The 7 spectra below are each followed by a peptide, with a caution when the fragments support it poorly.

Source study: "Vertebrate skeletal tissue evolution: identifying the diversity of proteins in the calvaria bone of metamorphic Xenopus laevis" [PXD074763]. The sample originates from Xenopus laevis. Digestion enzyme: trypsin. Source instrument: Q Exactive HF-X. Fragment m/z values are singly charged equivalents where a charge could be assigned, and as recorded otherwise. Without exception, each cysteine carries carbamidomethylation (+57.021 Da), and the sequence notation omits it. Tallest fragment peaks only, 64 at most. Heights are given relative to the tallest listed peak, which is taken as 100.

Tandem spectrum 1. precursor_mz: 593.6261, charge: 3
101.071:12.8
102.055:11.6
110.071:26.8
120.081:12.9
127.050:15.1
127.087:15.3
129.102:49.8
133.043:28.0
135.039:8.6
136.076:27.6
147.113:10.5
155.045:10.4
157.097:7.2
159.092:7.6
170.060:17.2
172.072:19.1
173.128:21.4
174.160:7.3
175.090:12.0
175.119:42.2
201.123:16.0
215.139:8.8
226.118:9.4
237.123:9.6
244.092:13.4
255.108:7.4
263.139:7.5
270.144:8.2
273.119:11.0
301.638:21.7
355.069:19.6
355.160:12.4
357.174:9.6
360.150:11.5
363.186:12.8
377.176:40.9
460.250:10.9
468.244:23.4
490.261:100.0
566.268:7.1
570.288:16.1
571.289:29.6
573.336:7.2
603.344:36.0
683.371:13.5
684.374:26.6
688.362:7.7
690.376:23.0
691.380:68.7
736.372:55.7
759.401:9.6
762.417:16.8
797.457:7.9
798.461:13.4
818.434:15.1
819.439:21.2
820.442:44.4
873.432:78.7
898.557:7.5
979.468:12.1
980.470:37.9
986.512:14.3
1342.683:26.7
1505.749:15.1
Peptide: GNTYDQLLHGLNYNR as its M+1 isotope (confident, 99%)
Identified fragments: {"y7": 873.43, "y6": 736.37, "y1": 175.12, "Imm-Y": 136.08, "Imm-H": 110.07, "y11": 1342.68, "b2": 172.07, "y12": 1505.75, "y8": 986.51, "Imm-Q": 101.07, "b3": 273.12, "b2-17": 155.05, "int(DQL)": 357.17, "b3-18": 255.11, "y4": 566.27}

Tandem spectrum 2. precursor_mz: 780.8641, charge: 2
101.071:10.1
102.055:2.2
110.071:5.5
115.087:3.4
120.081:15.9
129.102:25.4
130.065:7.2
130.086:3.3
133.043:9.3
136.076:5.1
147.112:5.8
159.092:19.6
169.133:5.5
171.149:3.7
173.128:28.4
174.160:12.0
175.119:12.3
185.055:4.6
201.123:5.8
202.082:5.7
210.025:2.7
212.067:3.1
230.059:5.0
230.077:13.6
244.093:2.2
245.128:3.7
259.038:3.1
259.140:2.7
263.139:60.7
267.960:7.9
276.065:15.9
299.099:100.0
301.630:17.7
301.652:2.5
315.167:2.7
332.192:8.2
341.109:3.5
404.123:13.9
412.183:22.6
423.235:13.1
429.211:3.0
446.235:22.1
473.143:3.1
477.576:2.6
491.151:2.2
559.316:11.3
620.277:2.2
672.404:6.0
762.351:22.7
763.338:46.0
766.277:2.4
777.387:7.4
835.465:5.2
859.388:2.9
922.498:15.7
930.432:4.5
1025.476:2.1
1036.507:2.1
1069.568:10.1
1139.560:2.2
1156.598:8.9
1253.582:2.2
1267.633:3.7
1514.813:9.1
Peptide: CDQSFSYLINGQK as its M+1 isotope (confident, 99%)
Identified fragments: {"y1-18": 129.10, "y4": 446.24, "b2": 276.07, "Imm-F": 120.08, "y8": 922.50, "b3": 404.12, "y5": 559.32, "y9": 1069.57, "Imm-Q": 101.07, "a1": 133.04, "y10": 1156.60, "y3": 332.19, "y6": 672.40, "y1": 147.11, "y7": 835.47, "Imm-Y": 136.08, "y11-17": 1267.63, "y1-17": 130.09, "b4-18": 473.14, "y4-17": 429.21, "y3-17": 315.17, "b4": 491.15}

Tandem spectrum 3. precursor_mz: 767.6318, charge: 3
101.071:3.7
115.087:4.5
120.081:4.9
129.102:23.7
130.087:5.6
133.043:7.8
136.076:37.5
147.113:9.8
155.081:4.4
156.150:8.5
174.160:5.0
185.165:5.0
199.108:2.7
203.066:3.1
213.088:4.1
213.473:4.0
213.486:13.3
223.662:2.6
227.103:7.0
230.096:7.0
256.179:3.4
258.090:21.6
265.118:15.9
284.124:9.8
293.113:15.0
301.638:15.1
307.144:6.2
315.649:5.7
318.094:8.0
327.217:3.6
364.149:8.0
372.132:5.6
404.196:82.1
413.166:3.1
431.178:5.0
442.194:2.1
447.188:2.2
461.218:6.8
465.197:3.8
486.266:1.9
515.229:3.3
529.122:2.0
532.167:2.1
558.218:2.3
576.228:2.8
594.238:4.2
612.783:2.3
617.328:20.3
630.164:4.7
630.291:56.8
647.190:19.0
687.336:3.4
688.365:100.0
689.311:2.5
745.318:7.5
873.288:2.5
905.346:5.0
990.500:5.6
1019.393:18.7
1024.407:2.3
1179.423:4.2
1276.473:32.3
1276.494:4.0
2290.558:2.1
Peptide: YEATELSDDPCNCDPEPCK as its M+1 isotope (confident, 99%)
Identified fragments: {"y3": 404.20, "y5": 630.29, "Imm-Y": 136.08, "y10": 1276.47, "y1-18": 129.10, "int(PC)": 258.09, "int(PCNCD)": 647.19, "y8": 1019.39, "a2": 265.12, "b2": 293.11, "y1": 147.11, "int(SDD)": 318.09, "b3": 364.15, "Imm-C(cam)": 133.04, "y6": 745.32, "int(PE)": 227.10, "int(PC-28)": 230.10, "y2": 307.14, "y5^2": 315.65, "int(PCN)": 372.13, "y1-17": 130.09, "int(EATE)": 431.18, "y7": 905.35, "y9": 1179.42, "b5": 594.24, "int(DP)": 213.09, "b4": 465.20, "y4-18": 515.23, "int(SD)": 203.07, "b5-18": 576.23, "int(PE-28)": 199.11, "b6-18": 689.31, "b9": 1024.41, "b4-18": 447.19, "int(PCNC)": 532.17}

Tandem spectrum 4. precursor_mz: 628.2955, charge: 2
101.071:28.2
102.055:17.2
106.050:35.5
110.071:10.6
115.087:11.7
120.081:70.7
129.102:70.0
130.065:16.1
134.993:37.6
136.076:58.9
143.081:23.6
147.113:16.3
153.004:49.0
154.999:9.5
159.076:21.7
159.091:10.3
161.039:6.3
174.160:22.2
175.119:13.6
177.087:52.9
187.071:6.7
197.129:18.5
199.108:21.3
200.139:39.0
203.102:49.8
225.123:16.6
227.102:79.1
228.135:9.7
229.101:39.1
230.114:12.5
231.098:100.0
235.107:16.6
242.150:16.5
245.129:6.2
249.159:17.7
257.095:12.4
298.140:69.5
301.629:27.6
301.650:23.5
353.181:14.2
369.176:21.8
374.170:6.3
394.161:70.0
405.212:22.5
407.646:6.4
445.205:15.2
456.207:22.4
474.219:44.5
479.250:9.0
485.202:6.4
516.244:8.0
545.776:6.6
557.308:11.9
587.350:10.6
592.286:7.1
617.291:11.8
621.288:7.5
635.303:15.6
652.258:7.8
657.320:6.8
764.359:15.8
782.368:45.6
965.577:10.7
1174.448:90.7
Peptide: TEYIQFPEAAS (confident, 99%)
Identified fragments: {"b2": 231.10, "Imm-F": 120.08, "b3": 394.16, "int(PEA)": 298.14, "Imm-Y": 136.08, "y2": 177.09, "a2": 203.10, "b6": 782.37, "y5": 474.22, "y1": 106.05, "Imm-Q": 101.07, "int(YIQ)": 405.21, "y5-18": 456.21, "int(PEAA)": 369.18, "y2-18": 159.08, "Imm-E": 102.06, "b6-18": 764.36, "b5": 635.30, "int(FPEA)": 445.21, "y3-18": 230.11, "b5-18": 617.29, "y6": 621.29, "int(FPE)": 374.17}

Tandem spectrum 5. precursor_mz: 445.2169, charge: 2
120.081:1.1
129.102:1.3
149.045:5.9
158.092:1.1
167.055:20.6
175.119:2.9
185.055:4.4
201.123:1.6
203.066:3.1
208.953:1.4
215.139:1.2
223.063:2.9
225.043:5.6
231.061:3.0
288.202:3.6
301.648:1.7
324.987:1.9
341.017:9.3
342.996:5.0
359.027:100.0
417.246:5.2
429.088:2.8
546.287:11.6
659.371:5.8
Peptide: DDLEELR (confident, 99%)
Identified fragments: {"y4": 546.29, "y5": 659.37, "y3": 417.25, "y2": 288.20, "a2": 203.07, "b2": 231.06, "y1": 175.12, "y1-17": 158.09}

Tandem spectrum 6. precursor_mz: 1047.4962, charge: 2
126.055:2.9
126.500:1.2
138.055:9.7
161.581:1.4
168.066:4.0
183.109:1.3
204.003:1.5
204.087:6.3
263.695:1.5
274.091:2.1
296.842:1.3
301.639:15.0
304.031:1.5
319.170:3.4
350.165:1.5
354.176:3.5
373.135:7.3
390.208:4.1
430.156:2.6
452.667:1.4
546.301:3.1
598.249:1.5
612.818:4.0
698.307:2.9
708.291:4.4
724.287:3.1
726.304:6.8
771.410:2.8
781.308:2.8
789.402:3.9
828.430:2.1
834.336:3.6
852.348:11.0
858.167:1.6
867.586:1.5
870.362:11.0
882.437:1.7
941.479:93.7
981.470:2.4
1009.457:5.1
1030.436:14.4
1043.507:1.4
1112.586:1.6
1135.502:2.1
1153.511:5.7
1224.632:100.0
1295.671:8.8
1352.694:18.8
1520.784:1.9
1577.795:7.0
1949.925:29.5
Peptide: GSP(ox)GSDGPAGAP(ox)GIP(ox)GPQGVAGSR (leaning, 70%)
Identified fragments: {"y13": 1224.63, "y10": 941.48, "y22": 1949.93, "y15": 1352.69, "b11": 870.36, "b11-18": 852.35, "y14": 1295.67, "int(P(ox)GSD)": 373.14, "y18": 1577.80, "b14": 1153.51, "y4": 390.21, "y13^2": 612.82, "y18^2": 789.40, "y3": 319.17, "y6": 546.30, "b9-18": 724.29, "y8": 771.41, "b10-18": 781.31, "int(P(ox)GSDG)": 430.16, "y9": 828.43, "b14-18": 1135.50, "y17": 1520.78}

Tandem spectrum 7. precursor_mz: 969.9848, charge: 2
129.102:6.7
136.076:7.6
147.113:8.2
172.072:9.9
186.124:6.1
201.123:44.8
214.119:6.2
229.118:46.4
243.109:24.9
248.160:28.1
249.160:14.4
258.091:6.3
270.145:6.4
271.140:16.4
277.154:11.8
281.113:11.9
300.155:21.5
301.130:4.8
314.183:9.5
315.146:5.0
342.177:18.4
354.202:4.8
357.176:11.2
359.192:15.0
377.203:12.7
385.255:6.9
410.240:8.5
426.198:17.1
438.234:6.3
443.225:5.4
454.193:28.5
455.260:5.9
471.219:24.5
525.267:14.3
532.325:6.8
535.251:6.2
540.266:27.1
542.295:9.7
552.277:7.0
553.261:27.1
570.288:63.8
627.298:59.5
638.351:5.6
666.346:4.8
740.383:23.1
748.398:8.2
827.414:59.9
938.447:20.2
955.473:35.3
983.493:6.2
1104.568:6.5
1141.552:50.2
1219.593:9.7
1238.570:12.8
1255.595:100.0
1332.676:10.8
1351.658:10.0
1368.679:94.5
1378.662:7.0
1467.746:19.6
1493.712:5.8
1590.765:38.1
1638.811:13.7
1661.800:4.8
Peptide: DLAGNVINWQSLSYETK as its M+1 isotope (confident, 99%)
Identified fragments: {"y10": 1255.60, "y11": 1368.68, "b6": 570.29, "y7": 827.41, "y5": 627.30, "y9": 1141.55, "b2": 229.12, "a2": 201.12, "y8": 955.47, "b5-17": 454.19, "y2": 248.16, "y4": 540.27, "b6-17": 553.26, "int(AGN)": 243.11, "b5": 471.22, "y6": 740.38, "b3": 300.16, "y8-17": 938.45, "y12": 1467.75, "int(AGNV)": 342.18, "int(GNV)": 271.14, "y3-18": 359.19, "y14": 1638.81, "y10-17": 1238.57, "y3": 377.20, "b4": 357.18, "y11-17": 1351.66, "int(GN)": 172.07, "a6": 542.30, "y1": 147.11, "Imm-Y": 136.08, "b6-18": 552.28, "y1-18": 129.10, "b9": 983.49, "int(NV)": 214.12, "int(NV-28)": 186.12, "a5": 443.23, "int(WQ)": 315.15, "int(NW)": 301.13, "b7-17": 666.35}